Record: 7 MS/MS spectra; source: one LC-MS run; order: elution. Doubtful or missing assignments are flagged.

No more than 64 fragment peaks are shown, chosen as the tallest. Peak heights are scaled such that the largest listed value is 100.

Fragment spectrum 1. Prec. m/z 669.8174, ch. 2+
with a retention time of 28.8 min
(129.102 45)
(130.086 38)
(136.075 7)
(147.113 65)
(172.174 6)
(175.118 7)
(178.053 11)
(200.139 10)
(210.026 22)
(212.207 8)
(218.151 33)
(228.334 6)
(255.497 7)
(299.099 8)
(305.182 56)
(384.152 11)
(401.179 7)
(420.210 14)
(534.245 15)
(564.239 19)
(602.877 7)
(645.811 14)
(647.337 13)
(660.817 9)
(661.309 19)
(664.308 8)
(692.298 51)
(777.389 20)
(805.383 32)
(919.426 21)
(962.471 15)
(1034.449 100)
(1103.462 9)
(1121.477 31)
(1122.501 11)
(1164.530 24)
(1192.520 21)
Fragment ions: 1034.449 (b8); 147.113 (y1); 305.182 (y3); 692.298 (b5); 129.102 (y1-H2O); 130.086 (y1-NH3); 218.151 (y2); 805.383 (b6); 1121.477 (b9); 1164.530 (a10); 1192.520 (b10); 919.426 (b7); 777.389 (a6); 661.309 (precursor-NH3²⁺); 564.239 (b4); 534.245 (y5); 420.210 (y4); 647.337 (y6); 384.152 (b3-NH3); 200.139 (y2-H2O); 1103.462 (b9-H2O); 660.817 (precursor-H2O²⁺); 664.308 (a5); 401.179 (b3); 136.075 (imm(Y))
Assignment: [+27.9949]-SREYQLNDSAK
Certainty: fairly confident
Formula: C55H87N17O22
Calculated mass: 1337.6212 Da

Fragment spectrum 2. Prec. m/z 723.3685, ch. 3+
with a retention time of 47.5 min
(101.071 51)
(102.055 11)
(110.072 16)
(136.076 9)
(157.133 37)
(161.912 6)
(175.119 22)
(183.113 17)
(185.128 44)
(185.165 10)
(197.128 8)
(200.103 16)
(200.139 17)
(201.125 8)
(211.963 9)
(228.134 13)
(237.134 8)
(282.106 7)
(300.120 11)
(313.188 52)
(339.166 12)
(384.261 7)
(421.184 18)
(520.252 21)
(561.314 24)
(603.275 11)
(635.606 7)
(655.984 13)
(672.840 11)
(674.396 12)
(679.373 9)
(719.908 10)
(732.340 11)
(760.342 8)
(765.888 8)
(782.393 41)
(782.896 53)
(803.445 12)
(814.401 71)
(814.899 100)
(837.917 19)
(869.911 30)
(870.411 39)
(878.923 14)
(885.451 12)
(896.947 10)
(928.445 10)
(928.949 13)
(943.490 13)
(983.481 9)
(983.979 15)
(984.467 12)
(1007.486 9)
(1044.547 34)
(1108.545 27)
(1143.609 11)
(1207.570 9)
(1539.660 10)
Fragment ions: 814.899 (y14²⁺+i); 814.401 (y14²⁺); 313.188 (b3); 101.071 (imm(Q)); 185.128 (b2); 870.411 (y15-NH3²⁺); 157.133 (a2); 1044.547 (y9-CH4SO); 869.911 (y15-H2O²⁺); 1108.545 (y9); 561.314 (y4); 175.119 (y1); 520.252 (int(PGEHV)); 421.184 (int(PGEH)); 183.113 (int(VT-H2O)); 200.139 (int(QV-CO)); 110.072 (imm(H)); 200.103 (int(AQ)); 983.979 (y17-NH3²⁺); 878.923 (y15²⁺); 928.949 (y16²⁺+i); 228.134 (int(QV)); 674.396 (y5); 803.445 (y6); 672.840 (y11²⁺); 1143.609 (y10-CH4SO); 102.055 (imm(E)); 928.445 (y16²⁺); 1007.486 (y8); 983.481 (y17-H2O²⁺); 201.125 (int(VT)); 237.134 (int(HV))
Assignment: LAQVEPGEHVTGM[+15.9949]ELE[-18.0106]FKR
Certainty: fairly confident
Formula: C95H150N26O30S
Calculated mass: 2167.0732 Da

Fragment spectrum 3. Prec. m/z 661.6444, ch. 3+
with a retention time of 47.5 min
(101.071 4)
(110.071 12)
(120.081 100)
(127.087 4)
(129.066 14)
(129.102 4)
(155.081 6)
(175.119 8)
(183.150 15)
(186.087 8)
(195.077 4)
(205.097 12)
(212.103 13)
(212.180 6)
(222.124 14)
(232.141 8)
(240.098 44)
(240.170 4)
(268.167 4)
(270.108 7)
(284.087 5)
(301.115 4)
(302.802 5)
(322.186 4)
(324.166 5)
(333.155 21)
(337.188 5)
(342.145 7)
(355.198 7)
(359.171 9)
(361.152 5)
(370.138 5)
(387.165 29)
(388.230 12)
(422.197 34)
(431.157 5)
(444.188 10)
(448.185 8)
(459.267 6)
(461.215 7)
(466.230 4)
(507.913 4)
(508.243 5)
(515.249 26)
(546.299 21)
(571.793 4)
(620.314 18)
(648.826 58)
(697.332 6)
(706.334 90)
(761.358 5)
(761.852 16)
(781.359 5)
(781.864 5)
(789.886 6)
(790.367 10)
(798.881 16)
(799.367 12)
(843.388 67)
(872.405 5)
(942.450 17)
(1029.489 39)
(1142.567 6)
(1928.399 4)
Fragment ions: 120.081 (imm(F)); 706.334 (y7); 843.388 (y8); 648.826 (y13²⁺); 240.098 (b2); 1029.489 (y10); 422.197 (y8²⁺); 387.165 (b3); 515.249 (y10²⁺); 333.155 (int(QFG)); 546.299 (y6); 620.314 (y12²⁺); 942.450 (y9); 761.852 (y15-NH3²⁺); 798.881 (y16²⁺); 129.066 (int(AG)); 212.103 (a2); 110.071 (imm(H)); 388.230 (y4); 205.097 (int(FG)); 444.188 (b4); 790.367 (y16-NH3²⁺); 359.171 (a3); 448.185 (int(FGQD)); 186.087 (int(GQ)); 232.141 (y2); 175.119 (y1); 355.198 (int(GPIS)); 461.215 (int(QFGQ)); 270.108 (int(DGP)); 155.081 (int(GP)); 697.332 (y14-H2O²⁺); 459.267 (y5); 1142.567 (y11); 324.166 (int(SVH)); 370.138 (b3-NH3); 761.358 (y15-H2O²⁺); 571.793 (y11²⁺); 268.167 (int(GPI)); 127.087 (int(GP-CO)); 301.115 (int(GQD)); 101.071 (imm(Q))
Assignment: [-18.0106]-EQFGQDGPISVHC[+57.0215]SAGVGR
Certainty: leaning

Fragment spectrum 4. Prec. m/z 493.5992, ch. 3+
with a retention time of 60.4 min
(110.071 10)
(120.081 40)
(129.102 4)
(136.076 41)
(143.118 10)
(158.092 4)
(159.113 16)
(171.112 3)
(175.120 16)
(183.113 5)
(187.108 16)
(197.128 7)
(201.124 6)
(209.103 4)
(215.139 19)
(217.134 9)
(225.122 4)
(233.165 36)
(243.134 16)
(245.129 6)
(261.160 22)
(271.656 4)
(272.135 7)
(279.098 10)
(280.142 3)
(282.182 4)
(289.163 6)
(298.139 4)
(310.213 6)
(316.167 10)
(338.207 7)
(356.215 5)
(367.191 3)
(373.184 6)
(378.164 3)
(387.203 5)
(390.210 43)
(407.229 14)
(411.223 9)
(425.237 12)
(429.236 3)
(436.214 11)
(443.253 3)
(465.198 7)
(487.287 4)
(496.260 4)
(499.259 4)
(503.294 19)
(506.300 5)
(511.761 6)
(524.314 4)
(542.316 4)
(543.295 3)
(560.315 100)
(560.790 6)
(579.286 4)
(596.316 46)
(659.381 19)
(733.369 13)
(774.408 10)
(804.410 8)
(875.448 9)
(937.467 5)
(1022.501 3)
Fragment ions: 596.316 (y6); 120.081 (imm(F)); 233.165 (a2); 261.160 (b2); 175.120 (y1); 733.369 (y7); 316.167 (int(PFA)); 110.071 (imm(H)); 875.448 (y9); 804.410 (y8); 272.135 (y3-NH3); 289.163 (y3); 511.761 (y10²⁺); 310.213 (int(LVP)); 387.203 (int(PFAA)); 579.286 (y6-NH3); 158.092 (y1-NH3); 499.259 (y5); 280.142 (int(AAH)); 367.191 (y7²⁺)
Assignment: FLVPFAAHPLD[-18.0106]GGR
Certainty: fairly confident
Formula: C71H103N19O16
Calculated mass: 1477.7830 Da

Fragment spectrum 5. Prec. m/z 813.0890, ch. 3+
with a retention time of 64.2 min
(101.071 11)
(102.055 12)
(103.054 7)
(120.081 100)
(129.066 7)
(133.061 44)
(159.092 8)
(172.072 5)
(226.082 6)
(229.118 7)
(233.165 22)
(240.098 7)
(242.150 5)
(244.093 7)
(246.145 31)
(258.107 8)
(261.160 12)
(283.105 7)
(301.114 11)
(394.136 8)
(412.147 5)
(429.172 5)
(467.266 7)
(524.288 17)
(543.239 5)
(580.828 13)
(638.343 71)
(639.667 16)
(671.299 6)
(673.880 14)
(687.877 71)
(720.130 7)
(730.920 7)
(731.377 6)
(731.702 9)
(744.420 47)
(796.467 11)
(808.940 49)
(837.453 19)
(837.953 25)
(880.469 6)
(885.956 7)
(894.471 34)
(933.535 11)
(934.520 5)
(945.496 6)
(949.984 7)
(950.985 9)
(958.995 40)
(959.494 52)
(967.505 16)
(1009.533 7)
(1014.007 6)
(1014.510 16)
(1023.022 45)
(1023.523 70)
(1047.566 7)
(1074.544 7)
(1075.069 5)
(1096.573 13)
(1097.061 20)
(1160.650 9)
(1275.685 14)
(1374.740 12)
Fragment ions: 120.081 (imm(F)); 638.343 (b11²⁺); 687.877 (b12²⁺); 1023.523 (b18²⁺+i); 959.494 (b17²⁺+i); 808.940 (b14²⁺); 744.420 (b13²⁺); 1023.022 (b18²⁺); 133.061 (y1); 958.995 (b17²⁺); 894.471 (b16²⁺); 246.145 (y2); 837.953 (b15²⁺+i); 233.165 (int(FI-CO)); 837.453 (b15²⁺); 524.288 (b9²⁺); 1014.510 (b18-NH3²⁺); 1275.685 (b11); 580.828 (b10²⁺); 1374.740 (b12); 261.160 (int(FI)); 102.055 (imm(E)); 933.535 (b8); 301.114 (int(EGN)); 101.071 (imm(Q)); 796.467 (b7); 1160.650 (b10); 258.107 (int(EQ)); 240.098 (int(EQ-H2O)); 885.956 (b16-NH3²⁺); 949.984 (b17-H2O²⁺); 467.266 (b8²⁺); 283.105 (int(EGN-H2O)); 1047.566 (b9); 229.118 (y2-NH3); 244.093 (int(NE)); 1014.007 (b18-H2O²⁺); 226.082 (int(NE-H2O)); 429.172 (int(GNEQ)); 242.150 (b2); 172.072 (int(GN))
Assignment: IQVRLGEHNIDVLEGNEQFIN
Certainty: confident
Formula: C106H169N31O35
Calculated mass: 2436.2397 Da
Source protein: Trypsin (P00761)
Cleavage: one end was not made by the enzyme

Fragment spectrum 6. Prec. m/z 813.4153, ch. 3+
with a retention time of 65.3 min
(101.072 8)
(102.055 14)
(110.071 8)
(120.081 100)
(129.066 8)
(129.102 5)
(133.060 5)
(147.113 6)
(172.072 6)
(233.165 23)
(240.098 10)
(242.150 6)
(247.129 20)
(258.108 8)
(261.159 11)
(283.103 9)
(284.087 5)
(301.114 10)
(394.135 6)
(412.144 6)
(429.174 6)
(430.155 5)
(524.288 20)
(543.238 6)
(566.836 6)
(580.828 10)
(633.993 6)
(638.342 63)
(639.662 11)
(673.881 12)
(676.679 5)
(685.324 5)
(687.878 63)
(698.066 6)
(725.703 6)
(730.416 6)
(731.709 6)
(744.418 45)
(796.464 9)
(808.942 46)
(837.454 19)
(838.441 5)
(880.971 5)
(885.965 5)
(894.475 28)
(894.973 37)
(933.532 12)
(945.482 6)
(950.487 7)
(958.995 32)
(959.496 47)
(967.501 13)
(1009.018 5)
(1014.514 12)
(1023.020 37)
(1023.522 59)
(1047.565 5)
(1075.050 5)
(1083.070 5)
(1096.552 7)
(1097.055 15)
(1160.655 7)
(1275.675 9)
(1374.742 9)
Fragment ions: 120.081 (imm(F)); 638.342 (b11²⁺); 687.878 (b12²⁺); 524.288 (b9²⁺); 102.055 (imm(E)); 933.532 (b8); 580.828 (b10²⁺); 1374.742 (b12); 1275.675 (b11); 796.464 (b7); 101.072 (imm(Q)); 110.071 (imm(H)); 1160.655 (b10); 242.150 (b2); 1047.565 (b9)
Assignment: IQVRLGEHNIDVVEGGEQFIDA
Certainty: leaning

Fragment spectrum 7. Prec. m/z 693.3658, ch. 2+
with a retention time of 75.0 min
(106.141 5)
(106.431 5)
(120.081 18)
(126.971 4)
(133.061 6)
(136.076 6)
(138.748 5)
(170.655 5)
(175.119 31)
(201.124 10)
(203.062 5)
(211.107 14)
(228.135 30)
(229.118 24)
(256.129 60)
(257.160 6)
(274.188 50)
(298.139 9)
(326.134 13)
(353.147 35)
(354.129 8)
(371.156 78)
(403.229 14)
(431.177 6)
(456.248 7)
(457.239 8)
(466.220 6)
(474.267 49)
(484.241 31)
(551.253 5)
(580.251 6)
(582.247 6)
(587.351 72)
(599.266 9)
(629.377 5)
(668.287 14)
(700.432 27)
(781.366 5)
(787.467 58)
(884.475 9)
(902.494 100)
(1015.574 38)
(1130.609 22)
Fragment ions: 902.494 (y8); 371.156 (b3); 587.351 (y5); 256.129 (b2); 787.467 (y7); 274.188 (y2); 474.267 (y4); 1015.574 (y9); 353.147 (b3-H2O); 175.119 (y1); 484.241 (b4); 228.135 (a2); 700.432 (y6); 229.118 (int(LD)); 1130.609 (y10); 403.229 (y3); 668.287 (b6-H2O); 201.124 (int(SI)); 884.475 (y8-H2O); 599.266 (b5); 457.239 (y4-NH3); 354.129 (b3-NH3); 456.248 (a4); 431.177 (int(DLDS)); 257.160 (y2-NH3); 781.366 (b7-H2O)
Assignment: [+27.9949]-NLDLDSIIAEVR
Certainty: fairly confident
Formula: C59H100N16O22
Calculated mass: 1384.7198 Da

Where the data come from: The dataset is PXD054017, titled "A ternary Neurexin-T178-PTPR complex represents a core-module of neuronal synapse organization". Organisms in this study: Mus musculus and Rattus norvegicus. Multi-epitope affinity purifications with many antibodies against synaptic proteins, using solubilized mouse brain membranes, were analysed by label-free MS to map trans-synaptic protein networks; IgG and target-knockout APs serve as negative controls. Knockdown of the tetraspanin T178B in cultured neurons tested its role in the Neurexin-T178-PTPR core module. Experimental condition: genotype: T178B knockdown (shRNA); treatment: affinity purification with anti-PTPRS; method: Q Exactive HF-X, HCD top25. The digestion used trypsin.